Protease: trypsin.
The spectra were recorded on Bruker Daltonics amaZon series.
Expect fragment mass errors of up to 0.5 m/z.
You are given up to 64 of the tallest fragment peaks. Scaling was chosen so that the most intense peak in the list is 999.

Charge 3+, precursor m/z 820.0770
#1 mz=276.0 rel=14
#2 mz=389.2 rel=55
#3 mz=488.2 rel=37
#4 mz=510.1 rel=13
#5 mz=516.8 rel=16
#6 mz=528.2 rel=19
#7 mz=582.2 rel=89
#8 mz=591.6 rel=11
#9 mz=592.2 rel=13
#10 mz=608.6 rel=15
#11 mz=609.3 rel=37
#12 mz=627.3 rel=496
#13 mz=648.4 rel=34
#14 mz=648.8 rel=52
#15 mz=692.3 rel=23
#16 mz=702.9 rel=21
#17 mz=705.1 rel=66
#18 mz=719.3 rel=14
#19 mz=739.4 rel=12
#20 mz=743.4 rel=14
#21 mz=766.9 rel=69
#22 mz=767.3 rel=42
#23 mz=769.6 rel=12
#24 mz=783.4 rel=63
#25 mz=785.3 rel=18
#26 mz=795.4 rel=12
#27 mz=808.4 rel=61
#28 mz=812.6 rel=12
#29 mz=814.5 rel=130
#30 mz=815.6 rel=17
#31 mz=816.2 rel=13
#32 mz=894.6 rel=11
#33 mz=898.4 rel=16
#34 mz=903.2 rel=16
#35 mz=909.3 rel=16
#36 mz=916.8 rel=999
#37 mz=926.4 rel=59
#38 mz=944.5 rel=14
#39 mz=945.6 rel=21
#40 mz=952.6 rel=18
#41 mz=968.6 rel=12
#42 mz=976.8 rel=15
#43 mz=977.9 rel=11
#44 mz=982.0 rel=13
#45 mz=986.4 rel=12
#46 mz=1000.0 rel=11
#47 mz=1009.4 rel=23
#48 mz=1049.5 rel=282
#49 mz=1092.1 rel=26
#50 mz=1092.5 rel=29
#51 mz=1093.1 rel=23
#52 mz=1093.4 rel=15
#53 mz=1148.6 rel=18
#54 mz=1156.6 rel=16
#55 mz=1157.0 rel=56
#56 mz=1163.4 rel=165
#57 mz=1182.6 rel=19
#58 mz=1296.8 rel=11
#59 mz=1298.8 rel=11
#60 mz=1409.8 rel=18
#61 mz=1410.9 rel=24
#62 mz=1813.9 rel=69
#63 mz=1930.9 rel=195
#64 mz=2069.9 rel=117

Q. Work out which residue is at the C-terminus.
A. Residue: lysine (K).

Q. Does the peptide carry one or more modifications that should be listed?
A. Negative.

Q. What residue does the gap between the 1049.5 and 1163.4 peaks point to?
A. That is a gap of 113.9, so it matches asparagine (N) (residue mass 114.0).

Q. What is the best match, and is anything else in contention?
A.
  LGEDIVPAMQGALNPESTFVLEK, probability 99%

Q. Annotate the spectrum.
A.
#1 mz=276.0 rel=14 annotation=unknown
#2 mz=389.2 rel=55 annotation=y(3)
#3 mz=488.2 rel=37 annotation=y(4)
#4 mz=510.1 rel=13 annotation=unknown
#5 mz=516.8 rel=16 annotation=unknown
#6 mz=528.2 rel=19 annotation=b(5)
#7 mz=582.2 rel=89 annotation=y(10)++
#8 mz=591.6 rel=11 annotation=unknown
#9 mz=592.2 rel=13 annotation=unknown
#10 mz=608.6 rel=15 annotation=unknown
#11 mz=609.3 rel=37 annotation=b(6)-H2O
#12 mz=627.3 rel=496 annotation=b(6)
#13 mz=648.4 rel=34 annotation=unknown
#14 mz=648.8 rel=52 annotation=b(13)++
#15 mz=692.3 rel=23 annotation=unknown
#16 mz=702.9 rel=21 annotation=y(13)++
#17 mz=705.1 rel=66 annotation=unknown
#18 mz=719.3 rel=14 annotation=unknown
#19 mz=739.4 rel=12 annotation=unknown
#20 mz=743.4 rel=14 annotation=unknown
#21 mz=766.9 rel=69 annotation=y(14)++
#22 mz=767.3 rel=42 annotation=unknown
#23 mz=769.6 rel=12 annotation=unknown
#24 mz=783.4 rel=63 annotation=unknown
#25 mz=785.3 rel=18 annotation=unknown
#26 mz=795.4 rel=12 annotation=b(8)
#27 mz=808.4 rel=61 annotation=unknown
#28 mz=812.6 rel=12 annotation=unknown
#29 mz=814.5 rel=130 annotation=precursor-H2O+++
#30 mz=815.6 rel=17 annotation=unknown
#31 mz=816.2 rel=13 annotation=unknown
#32 mz=894.6 rel=11 annotation=unknown
#33 mz=898.4 rel=16 annotation=unknown
#34 mz=903.2 rel=16 annotation=unknown
#35 mz=909.3 rel=16 annotation=unknown
#36 mz=916.8 rel=999 annotation=y(17)++
#37 mz=926.4 rel=59 annotation=b(9)
#38 mz=944.5 rel=14 annotation=unknown
#39 mz=945.6 rel=21 annotation=unknown
#40 mz=952.6 rel=18 annotation=unknown
#41 mz=968.6 rel=12 annotation=unknown
#42 mz=976.8 rel=15 annotation=unknown
#43 mz=977.9 rel=11 annotation=unknown
#44 mz=982.0 rel=13 annotation=unknown
#45 mz=986.4 rel=12 annotation=unknown
#46 mz=1000.0 rel=11 annotation=unknown
#47 mz=1009.4 rel=23 annotation=unknown
#48 mz=1049.5 rel=282 annotation=y(9)
#49 mz=1092.1 rel=26 annotation=unknown
#50 mz=1092.5 rel=29 annotation=b(21)++
#51 mz=1093.1 rel=23 annotation=unknown
#52 mz=1093.4 rel=15 annotation=unknown
#53 mz=1148.6 rel=18 annotation=unknown
#54 mz=1156.6 rel=16 annotation=unknown
#55 mz=1157.0 rel=56 annotation=b(22)++
#56 mz=1163.4 rel=165 annotation=y(10)
#57 mz=1182.6 rel=19 annotation=unknown
#58 mz=1296.8 rel=11 annotation=unknown
#59 mz=1298.8 rel=11 annotation=unknown
#60 mz=1409.8 rel=18 annotation=unknown
#61 mz=1410.9 rel=24 annotation=unknown
#62 mz=1813.9 rel=69 annotation=y(17)-H2O
#63 mz=1930.9 rel=195 annotation=y(18)
#64 mz=2069.9 rel=117 annotation=b(20)

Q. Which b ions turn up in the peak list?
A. b5, b6, b8, b9, b13, b20, b21 and b22.

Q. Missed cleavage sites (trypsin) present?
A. Count: 0.

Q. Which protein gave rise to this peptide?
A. inorganic diphosphatase (ppaC, K0NEB5), residues 29 to 51.

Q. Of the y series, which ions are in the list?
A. y3, y4, y9, y10, y13, y14, y17 and y18.